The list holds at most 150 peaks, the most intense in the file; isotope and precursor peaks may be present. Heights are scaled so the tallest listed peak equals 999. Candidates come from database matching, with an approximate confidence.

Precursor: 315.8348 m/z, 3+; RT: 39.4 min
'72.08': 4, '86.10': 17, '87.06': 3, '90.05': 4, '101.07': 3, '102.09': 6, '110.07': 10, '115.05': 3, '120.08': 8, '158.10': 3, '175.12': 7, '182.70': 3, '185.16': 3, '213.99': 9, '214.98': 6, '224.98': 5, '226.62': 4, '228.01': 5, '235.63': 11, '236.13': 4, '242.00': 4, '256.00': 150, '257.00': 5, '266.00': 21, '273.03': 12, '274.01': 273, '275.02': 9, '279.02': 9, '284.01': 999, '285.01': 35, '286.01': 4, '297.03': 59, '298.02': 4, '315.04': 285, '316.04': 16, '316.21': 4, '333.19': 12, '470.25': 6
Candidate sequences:
1) GGTFLHSAR (prob. 0.90)
Error: -0.3 ppm
Matched intensity: 4%
Bonds covered: 4 of 8
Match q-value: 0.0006
Protein match: ATP-dependent 6-phosphofructokinase (pfkA, Q04L24)
Protein positions: 64-72
Protein's organism: Streptococcus pneumoniae
Precursor neutral mass: 944.483 Da
Assigned peaks:
175.12,y1
333.19,y3
470.25,y4
235.63,y4^2
115.05,b2
158.10,y1-17
226.62,y4-18^2
87.06,a2
86.10,imm(L/I)
110.07,imm(H)
120.08,imm(F)
236.13,y4^2 M+1

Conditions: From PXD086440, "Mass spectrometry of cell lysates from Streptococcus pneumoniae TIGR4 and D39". Species listed for the study: Streptococcus pneumoniae TIGR4 and Streptococcus pneumoniae D39. Conditions of this sample: strain: D39; genotype: wild type; material: cell lysate; extract: size-exclusion fractions 4-5, >10 kDa, SDS-PAGE band. The digesting enzyme was trypsin. Precursors were fragmented using HCD; instrument: Q Exactive HF.